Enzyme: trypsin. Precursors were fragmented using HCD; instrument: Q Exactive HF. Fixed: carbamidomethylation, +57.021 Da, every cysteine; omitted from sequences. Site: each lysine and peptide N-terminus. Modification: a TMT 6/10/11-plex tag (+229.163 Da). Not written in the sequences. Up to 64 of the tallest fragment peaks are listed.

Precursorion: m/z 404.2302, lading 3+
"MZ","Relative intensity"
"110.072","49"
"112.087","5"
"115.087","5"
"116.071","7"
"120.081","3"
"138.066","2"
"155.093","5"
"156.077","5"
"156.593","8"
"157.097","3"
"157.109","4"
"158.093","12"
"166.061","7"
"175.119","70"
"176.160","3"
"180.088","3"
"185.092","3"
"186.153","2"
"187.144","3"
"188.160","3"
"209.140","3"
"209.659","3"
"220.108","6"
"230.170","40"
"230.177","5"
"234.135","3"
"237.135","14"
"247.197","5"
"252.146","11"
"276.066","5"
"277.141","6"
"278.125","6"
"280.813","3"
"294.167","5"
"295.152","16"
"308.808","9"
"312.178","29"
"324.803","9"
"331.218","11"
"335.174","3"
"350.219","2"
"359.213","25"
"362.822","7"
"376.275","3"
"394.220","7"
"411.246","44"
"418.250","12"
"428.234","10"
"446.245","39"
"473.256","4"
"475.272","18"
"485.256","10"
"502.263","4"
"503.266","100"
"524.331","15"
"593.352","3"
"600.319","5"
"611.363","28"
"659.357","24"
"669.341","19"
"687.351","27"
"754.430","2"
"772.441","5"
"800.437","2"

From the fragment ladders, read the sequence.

The precursor sits at m/z 404.2302 with charge 3+, so the neutral mass is 1209.669 Da.

y ions in order from the C-terminus, measured from water plus a proton (19.018):
y1 175.119: +156.101 = R
y2 312.178: +137.059 = H
y3 411.246: +99.068 = V
y4 524.331: +113.085 = L/I
y5 611.363: +87.032 = S
Remainder from the last y ion to MH+: 599.31 = a gap of unknown composition

b ladder (N-terminus first), start = proton (1.007):
b1 359.213: +358.206 = E with the terminal +229.16
b2 446.245: +87.032 = S
b3 503.266: +57.021 = G
b4 600.319: +97.053 = P
b5 687.351: +87.032 = S
b6 800.437: +113.086 = L/I
What remains between the final b ion and the whole peptide (MH+, less water)? 392.23 = a gap of unknown composition

Spectrum assigned to ESGPSIVHR (calc. 1209.667 Da). The steps do not tell L from I, so the letters chosen there are not shown by the ladders.

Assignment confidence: 0.99
Interpreted peaks: 175.12 y1; 312.18 y2; 156.59 y2^2; 411.25 y3; 524.33 y4; 611.36 y5; 359.21 b1; 446.25 b2; 503.27 b3; 600.32 b4; 687.35 b5; 800.44 b6; 157.11 y1-18; 158.09 y1-17; 294.17 y2-18; 295.15 y2-17; 394.22 y3-17; 593.35 y5-18; 428.23 b2-18; 485.26 b3-18; 669.34 b5-18; 331.22 a1; 418.25 a2; 475.27 a3; 659.36 a5; 772.44 a6; 157.10 int PS-28; 185.09 int PS; 209.14 int VH-28; 237.14 int VH; 350.22 int IVH; 110.07 immonium H; 112.09 immonium R-17; 230.17 tag ion